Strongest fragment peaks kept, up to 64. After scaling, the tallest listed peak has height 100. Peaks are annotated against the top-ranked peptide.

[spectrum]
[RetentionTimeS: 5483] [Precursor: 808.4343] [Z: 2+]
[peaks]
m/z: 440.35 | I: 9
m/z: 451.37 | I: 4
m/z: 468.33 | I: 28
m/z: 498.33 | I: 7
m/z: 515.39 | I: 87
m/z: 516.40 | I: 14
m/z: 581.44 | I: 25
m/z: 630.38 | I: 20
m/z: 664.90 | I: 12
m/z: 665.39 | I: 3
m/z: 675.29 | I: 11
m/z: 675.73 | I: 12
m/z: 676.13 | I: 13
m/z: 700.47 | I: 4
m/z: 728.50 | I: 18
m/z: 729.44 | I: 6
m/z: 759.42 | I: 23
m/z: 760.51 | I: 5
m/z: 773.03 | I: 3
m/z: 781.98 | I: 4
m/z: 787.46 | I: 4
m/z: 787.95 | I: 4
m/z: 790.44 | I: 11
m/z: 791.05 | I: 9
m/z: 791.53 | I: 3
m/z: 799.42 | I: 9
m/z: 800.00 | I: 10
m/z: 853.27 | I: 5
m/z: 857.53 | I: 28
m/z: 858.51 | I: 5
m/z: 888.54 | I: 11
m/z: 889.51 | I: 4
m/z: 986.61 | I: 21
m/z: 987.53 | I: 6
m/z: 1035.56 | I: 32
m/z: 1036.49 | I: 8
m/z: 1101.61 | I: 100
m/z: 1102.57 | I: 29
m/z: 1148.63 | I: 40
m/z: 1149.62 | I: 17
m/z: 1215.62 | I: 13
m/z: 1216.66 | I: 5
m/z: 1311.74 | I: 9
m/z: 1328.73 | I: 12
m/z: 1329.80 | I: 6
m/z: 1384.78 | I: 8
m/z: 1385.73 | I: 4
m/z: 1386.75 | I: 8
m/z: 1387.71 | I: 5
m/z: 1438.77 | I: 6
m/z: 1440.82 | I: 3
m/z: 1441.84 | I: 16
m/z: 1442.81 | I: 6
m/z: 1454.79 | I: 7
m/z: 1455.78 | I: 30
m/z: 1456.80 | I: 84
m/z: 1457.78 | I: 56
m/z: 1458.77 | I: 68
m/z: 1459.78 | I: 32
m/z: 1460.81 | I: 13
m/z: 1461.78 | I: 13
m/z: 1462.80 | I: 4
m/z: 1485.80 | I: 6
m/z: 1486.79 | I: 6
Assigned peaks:
y4	515.39
y5 +D	630.38
y6 +E	759.42
y7 +E	888.54
y8 +F	1035.56
y9 +L	1148.63
b1 +(+304.21)-Y	468.33
b2 +L	581.44
b3 +F	728.50
b4 +E	857.53
b5 +E	986.61
b6 +D	1101.61
b7 +N	1215.62
b8 +L	1328.73
b9 +L	1441.84
y4-NH3	498.33
b8-NH3	1311.74
a1	440.35
a3	700.47
precursor-H2O^2	799.42
y4 13C	516.40
b3 13C	729.44
y6 13C	760.51
b4 13C	858.51
y7 13C	889.51
b5 13C	987.53
y8 13C	1036.49
b6 13C	1102.57
y9 13C	1149.62
b7 13C	1216.66
b8 13C	1329.80
b9 13C	1442.81
Best match: (+304.21)-YLFEEDNLLR (near certain, 99%)
Modifications: a TMTpro tag on the N-terminus; Mass error: -2.3 ppm; Explained intensity: 57%; Taxon: Homo sapiens

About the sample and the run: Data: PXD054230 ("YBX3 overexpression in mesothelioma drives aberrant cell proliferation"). The origin of the sample is Homo sapiens. Digestion protease: trypsin. Mass spectrometer Orbitrap Fusion Lumos, fragmentation CID. Fragment m/z values are accurate only to about 0.5.